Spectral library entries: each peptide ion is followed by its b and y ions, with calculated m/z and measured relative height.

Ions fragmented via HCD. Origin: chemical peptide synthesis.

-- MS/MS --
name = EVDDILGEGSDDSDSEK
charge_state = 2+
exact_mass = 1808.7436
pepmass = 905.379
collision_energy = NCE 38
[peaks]
[147.11,24] y1
[229.12,48] b2
[276.16,21] y2
[344.15,57] b3
[363.19,79] y3
[459.17,72] b4
[478.21,35] y4
[565.25,76] y5
[572.26,14] b5
[680.27,52] y6
[795.30,18] y7
[882.33,22] y8
[939.35,78] y9
[1068.40,15] y10
[1125.42,100] y11
[1238.50,44] y12

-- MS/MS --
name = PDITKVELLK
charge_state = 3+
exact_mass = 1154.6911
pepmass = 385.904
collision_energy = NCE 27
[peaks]
[147.11,53] y1
[187.14,5] y3²⁺
[213.09,57] b2
[260.20,24] y2
[278.16,3] b5²⁺
[301.20,9] y5²⁺
[326.17,25] b3
[327.69,13] b6²⁺
[365.25,9] y6²⁺
[373.28,24] y3
[392.22,8] b7²⁺
[415.77,39] y7²⁺
[427.22,22] b4
[448.76,15] b8²⁺
[472.31,34] y8²⁺
[502.32,53] y4
[505.30,4] b9²⁺
[529.83,100] y9²⁺
[555.31,10] b5
[601.39,44] y5
[654.38,3] b6
[729.49,19] y6
[783.42,6] b7
[830.53,34] y7
[896.51,9] b8

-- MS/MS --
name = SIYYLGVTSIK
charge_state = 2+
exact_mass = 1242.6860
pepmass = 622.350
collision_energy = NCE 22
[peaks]
[147.11,3] y1
[201.12,44] b2
[260.20,1] y2
[347.23,6] y3
[364.19,28] b3
[448.28,9] y4
[522.29,45] y9²⁺
[527.25,17] b4
[547.34,5] y5
[604.37,60] y6
[640.33,9] b5
[697.36,2] b6
[717.45,43] y7
[796.42,2] b7
[880.51,44] y8
[897.47,2] b8
[1043.58,100] y9

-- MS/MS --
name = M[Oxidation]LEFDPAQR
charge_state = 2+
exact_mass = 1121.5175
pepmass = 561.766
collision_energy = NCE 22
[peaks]
[175.12,6] y1
[261.13,98] b2
[303.18,4] y2
[390.17,65] b3
[471.27,90] y4
[537.24,15] b4
[586.29,42] y5
[652.26,29] b5
[733.36,94] y6
[862.41,100] y7
[948.41,4] b8
[975.49,8] y8

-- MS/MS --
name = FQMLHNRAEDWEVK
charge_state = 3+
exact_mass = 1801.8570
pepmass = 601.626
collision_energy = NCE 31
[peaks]
[147.11,26] y1
[246.18,35] y2
[276.13,48] b2
[375.22,2] y3
[407.17,9] b3
[464.23,1] b7²⁺
[561.30,19] y4
[564.27,1] b9²⁺
[573.78,11] y9²⁺
[621.79,13] b10²⁺
[642.31,33] y10²⁺
[657.32,3] b5
[676.33,2] y5
[698.85,29] y11²⁺
[714.83,8] b11²⁺
[764.37,100] y12²⁺
[771.36,1] b6
[779.35,25] b12²⁺
[828.40,15] y13²⁺
[876.41,2] y7

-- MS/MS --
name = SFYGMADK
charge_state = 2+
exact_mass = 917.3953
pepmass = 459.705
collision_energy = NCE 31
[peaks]
[147.11,11] y1
[235.11,22] b2
[262.14,27] y2
[333.18,27] y3
[342.65,2] y6²⁺
[464.22,12] y4
[521.24,54] y5
[684.30,100] y6
[831.37,3] y7

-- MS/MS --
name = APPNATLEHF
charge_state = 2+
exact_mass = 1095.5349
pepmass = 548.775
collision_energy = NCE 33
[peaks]
[166.09,9] y1
[169.10,40] b2
[266.15,2] b3
[303.15,26] y2
[380.19,5] b4
[432.19,9] y3
[451.23,1] b5
[464.73,25] y8²⁺
[513.26,98] y9²⁺
[545.27,6] y4
[552.28,2] b6
[646.32,8] y5
[717.36,9] y6
[794.40,2] b8
[831.40,10] y7
[928.45,100] y8
[1025.51,1] y9

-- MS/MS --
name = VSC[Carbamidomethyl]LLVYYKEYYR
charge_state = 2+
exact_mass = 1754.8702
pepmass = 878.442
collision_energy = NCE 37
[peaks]
[175.12,23] y1
[187.11,4] b2
[338.18,4] y2
[347.14,31] b3
[460.22,14] b4
[461.23,4] y6²⁺
[501.25,22] y3
[542.76,3] y7²⁺
[573.31,11] b5
[630.29,14] y4
[648.83,3] y9²⁺
[758.38,23] y5
[921.45,50] y6
[1084.51,100] y7
[1183.58,80] y8
[1296.66,46] y9
[1409.75,12] y10

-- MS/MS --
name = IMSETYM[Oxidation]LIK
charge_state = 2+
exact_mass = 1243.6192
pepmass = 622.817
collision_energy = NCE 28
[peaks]
[147.11,11] y1
[245.13,18] b2
[260.20,4] y2
[332.16,4] b3
[373.28,2] y3
[520.32,4] y4
[566.27,4] y9²⁺
[683.38,6] y5
[784.43,16] y6
[872.35,2] b7
[913.47,13] y7
[1000.50,100] y8
[1131.54,24] y9

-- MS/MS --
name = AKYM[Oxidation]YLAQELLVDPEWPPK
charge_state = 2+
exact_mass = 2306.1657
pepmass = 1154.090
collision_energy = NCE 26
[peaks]
[244.17,6] y2
[341.22,100] y3
[510.24,4] b4
[527.30,18] y4
[673.30,8] b5
[753.39,69] y6
[786.39,13] b6
[857.42,10] b7
[868.42,29] y7
[967.49,11] y8
[985.48,3] b8
[1080.57,14] y9
[1114.52,11] b9
[1193.66,13] y10
[1227.61,8] b10
[1322.70,6] y11
[1340.69,9] b11
[1439.76,13] b12
[1450.76,8] y12
[1521.79,8] y13
[1554.79,16] b13
[1966.96,3] b16

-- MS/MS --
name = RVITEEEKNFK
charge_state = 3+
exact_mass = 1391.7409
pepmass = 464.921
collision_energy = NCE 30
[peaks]
[147.11,44] y1
[235.66,4] b4²⁺
[256.18,38] b2
[268.66,12] y4²⁺
[294.18,21] y2
[300.18,1] b5²⁺
[333.18,24] y5²⁺
[369.26,100] b3
[397.71,13] y6²⁺
[408.22,41] y3
[462.23,7] y7²⁺
[470.31,75] b4
[493.27,5] b8²⁺
[512.75,6] y8²⁺
[536.32,35] y4
[550.29,29] b9²⁺
[569.29,2] y9²⁺
[599.35,95] b5
[623.82,18] b10²⁺
[665.36,42] y5
[728.39,46] b6
[794.40,34] y6
[857.44,24] b7
[923.45,11] y7
[985.53,7] b8
[1024.49,3] y8

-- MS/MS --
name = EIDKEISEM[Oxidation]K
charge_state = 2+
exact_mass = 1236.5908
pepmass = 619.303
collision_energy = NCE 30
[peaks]
[243.13,30] b2
[358.16,10] b3
[440.73,40] y7²⁺
[486.26,10] b4
[498.24,90] y8²⁺
[554.78,30] y9²⁺
[615.30,30] b5
[623.31,50] y5
[752.35,60] y6
[880.44,30] y7
[995.47,100] y8

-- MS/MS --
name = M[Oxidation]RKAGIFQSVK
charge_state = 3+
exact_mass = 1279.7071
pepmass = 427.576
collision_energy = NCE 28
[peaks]
[147.11,70] y1
[231.14,1] y4²⁺
[246.18,11] y2
[252.14,10] b4²⁺
[280.65,6] b5²⁺
[304.14,3] b2
[304.67,20] y5²⁺
[333.21,32] y3
[337.19,19] b6²⁺
[361.22,4] y6²⁺
[410.73,15] b7²⁺
[425.25,3] y8²⁺
[432.24,13] b3
[461.27,35] y4
[474.76,17] b8²⁺
[489.29,2] y9²⁺
[503.28,11] b4
[518.27,35] b9²⁺
[560.30,16] b5
[567.34,2] y10²⁺
[567.81,11] b10²⁺
[608.34,100] y5
[673.38,12] b6
[721.42,7] y6
[778.45,13] y7
[820.45,4] b7
[849.48,2] y8
[948.51,2] b8
[1035.54,2] b9